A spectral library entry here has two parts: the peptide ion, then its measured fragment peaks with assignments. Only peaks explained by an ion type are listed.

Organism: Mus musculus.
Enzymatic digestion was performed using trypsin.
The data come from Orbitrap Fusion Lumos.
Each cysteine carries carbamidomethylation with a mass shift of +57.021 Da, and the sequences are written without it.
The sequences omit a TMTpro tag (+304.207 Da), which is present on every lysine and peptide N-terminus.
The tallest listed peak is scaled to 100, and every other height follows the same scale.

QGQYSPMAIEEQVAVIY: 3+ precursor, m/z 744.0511
mass:136.075 | rel_int:65 | ion:imm. Y
mass:182.081 | rel_int:12 | ion:y1
mass:295.165 | rel_int:16 | ion:y2
mass:300.137 | rel_int:27 | ion:internal PMA
mass:305.214 | rel_int:16 | ion:whole tag
mass:369.140 | rel_int:12 | ion:internal EEQ-18
mass:387.150 | rel_int:11 | ion:internal EEQ
mass:433.272 | rel_int:42 | ion:b1
mass:490.294 | rel_int:22 | ion:b2
mass:542.263 | rel_int:11 | ion:internal PMAIE
mass:590.357 | rel_int:12 | ion:a3
mass:618.352 | rel_int:100 | ion:b3
mass:753.420 | rel_int:16 | ion:a4
mass:781.415 | rel_int:57 | ion:b4
mass:850.436 | rel_int:60 | ion:b5-18
mass:868.447 | rel_int:100 | ion:b5
mass:947.489 | rel_int:21 | ion:b6-18
mass:965.500 | rel_int:11 | ion:b6
mass:1096.540 | rel_int:35 | ion:b7
mass:1167.576 | rel_int:56 | ion:b8
mass:1280.658 | rel_int:13 | ion:b9
Probability: 0.99

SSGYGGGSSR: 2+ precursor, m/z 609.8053
mass:112.087 | rel_int:17 | ion:imm. R-17
mass:136.076 | rel_int:30 | ion:imm. Y
mass:158.092 | rel_int:39 | ion:y1-17
mass:175.119 | rel_int:100 | ion:y1
mass:245.124 | rel_int:24 | ion:y2-17
mass:262.151 | rel_int:19 | ion:y2
mass:305.214 | rel_int:22 | ion:whole tag
mass:349.182 | rel_int:14 | ion:y3
mass:392.246 | rel_int:20 | ion:b1
mass:406.203 | rel_int:16 | ion:y4
mass:463.226 | rel_int:15 | ion:y5
mass:503.220 | rel_int:27 | ion:y6-17
mass:520.247 | rel_int:20 | ion:y6
mass:536.299 | rel_int:35 | ion:b3
mass:600.798 | rel_int:12 | ion:prec-18^2+
mass:671.367 | rel_int:19 | ion:a4
mass:699.362 | rel_int:24 | ion:b4
mass:723.305 | rel_int:12 | ion:y8-17
mass:740.331 | rel_int:29 | ion:y8
mass:756.383 | rel_int:16 | ion:b5
mass:827.362 | rel_int:31 | ion:y9
mass:870.426 | rel_int:20 | ion:b7
mass:957.454 | rel_int:11 | ion:b8
Probability: 0.99